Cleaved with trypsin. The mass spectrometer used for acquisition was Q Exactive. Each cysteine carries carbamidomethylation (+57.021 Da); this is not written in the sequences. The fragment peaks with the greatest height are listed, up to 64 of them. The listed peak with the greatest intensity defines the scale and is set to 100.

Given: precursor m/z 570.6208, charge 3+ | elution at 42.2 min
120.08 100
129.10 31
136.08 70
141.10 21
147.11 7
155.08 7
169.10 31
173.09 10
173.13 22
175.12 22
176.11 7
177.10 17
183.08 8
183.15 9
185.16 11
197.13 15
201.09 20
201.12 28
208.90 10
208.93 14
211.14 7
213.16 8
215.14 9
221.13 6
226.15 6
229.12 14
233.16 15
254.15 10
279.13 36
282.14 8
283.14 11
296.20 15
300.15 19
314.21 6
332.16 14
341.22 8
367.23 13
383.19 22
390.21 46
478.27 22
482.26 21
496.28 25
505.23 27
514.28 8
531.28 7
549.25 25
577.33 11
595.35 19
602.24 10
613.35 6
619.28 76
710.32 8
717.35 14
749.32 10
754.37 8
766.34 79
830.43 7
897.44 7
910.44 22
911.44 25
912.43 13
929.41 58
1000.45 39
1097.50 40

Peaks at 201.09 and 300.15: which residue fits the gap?
It works out to 99.06, which fits valine (V) (residue mass 99.07).

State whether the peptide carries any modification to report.
No modifications to list.

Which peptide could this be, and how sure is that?
EAVITVPAYFNDSQR
Confidence: high

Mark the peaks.
y(1) = 175.12 | y(3) = 390.21 | y(4) = 505.23 | y(5) = 619.28 | y(6) = 766.34 | y(7) = 929.41 | y(8) = 1000.45 | y(9) = 1097.50 | y(9)++ = 549.25 | b(2) = 201.09 | b(3) = 300.15 | b(6) = 613.35 | y(6)-NH3 = 749.32 | b(2)-H2O = 183.08 | b(3)-H2O = 282.14 | b(5)-H2O = 496.28 | a(2) = 173.09 | internal-PA-CO = 141.10 | internal-PA = 169.10 | internal-TV-CO = 173.13 | internal-VI-CO = 185.16 | internal-VP = 197.13 | internal-TV = 201.12 | internal-VI = 213.16 | internal-IT = 215.14 | internal-VIT-H2O = 296.20 | internal-VIT = 314.21 | internal-PAY = 332.16 | immonium F = 120.08 | immonium Y = 136.08